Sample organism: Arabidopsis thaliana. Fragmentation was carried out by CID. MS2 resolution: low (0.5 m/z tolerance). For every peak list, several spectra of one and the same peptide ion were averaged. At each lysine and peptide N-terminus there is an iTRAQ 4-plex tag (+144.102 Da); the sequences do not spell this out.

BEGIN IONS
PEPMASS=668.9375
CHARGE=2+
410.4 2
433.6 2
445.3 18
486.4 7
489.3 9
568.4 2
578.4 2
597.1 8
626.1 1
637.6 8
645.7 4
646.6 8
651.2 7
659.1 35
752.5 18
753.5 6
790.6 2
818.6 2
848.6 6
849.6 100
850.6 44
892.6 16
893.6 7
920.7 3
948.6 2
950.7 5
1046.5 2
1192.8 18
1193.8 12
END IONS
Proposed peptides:
1. AKPPPIGPK: high, 95%
Monoisotopic mass: 1335.8604 Da | Explained intensity: 59% | Bond coverage: 3 of 8 | Protein's organism: Arabidopsis thaliana | Residues the ladder does not order: A1-K2, P4-I6, G7-K9
Interpreted peaks:
849.6: y7
850.6: y7 M+1
445.3: y3
752.5: y6
892.6: b6
893.6: b6 M+1
753.5: y6 M+1
568.4: b3-NH3